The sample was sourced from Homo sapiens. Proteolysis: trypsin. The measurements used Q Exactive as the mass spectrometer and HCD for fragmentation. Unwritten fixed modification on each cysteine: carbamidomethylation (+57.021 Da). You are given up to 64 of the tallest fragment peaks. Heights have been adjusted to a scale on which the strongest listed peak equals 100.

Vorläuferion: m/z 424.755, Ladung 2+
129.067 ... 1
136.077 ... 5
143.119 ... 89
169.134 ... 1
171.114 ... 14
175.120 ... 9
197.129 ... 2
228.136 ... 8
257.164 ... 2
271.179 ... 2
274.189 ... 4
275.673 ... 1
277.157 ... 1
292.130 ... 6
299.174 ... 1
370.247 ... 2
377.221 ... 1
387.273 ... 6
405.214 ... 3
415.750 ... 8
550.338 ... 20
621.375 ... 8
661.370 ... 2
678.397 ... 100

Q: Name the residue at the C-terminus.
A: Arginine, written R.

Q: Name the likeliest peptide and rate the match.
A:
#1 GIGAYLVR [99%]

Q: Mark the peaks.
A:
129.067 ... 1 [GA internal]
136.077 ... 5 [immonium Y]
143.119 ... 89 [a2+]
169.134 ... 1 [unassigned]
171.114 ... 14 [b2+]
175.120 ... 9 [y1+]
197.129 ... 2 [unassigned]
228.136 ... 8 [b3+]
257.164 ... 2 [y2-NH3+]
271.179 ... 2 [a4+]
274.189 ... 4 [y2+]
275.673 ... 1 [y4++]
277.157 ... 1 [YL internal]
292.130 ... 6 [GAY internal]
299.174 ... 1 [b4+]
370.247 ... 2 [y3-NH3+]
377.221 ... 1 [unassigned]
387.273 ... 6 [y3+]
405.214 ... 3 [IGAY internal]
415.750 ... 8 [parent-H2O++]
550.338 ... 20 [y4+]
621.375 ... 8 [y5+]
661.370 ... 2 [y6-NH3+]
678.397 ... 100 [y6+]

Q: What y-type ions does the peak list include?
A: y1, y2, y3, y4, y5 and y6.

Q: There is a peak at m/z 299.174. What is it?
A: mz=299.174; ion=b4+; description=the first 4 residues (GIGA), charge 1+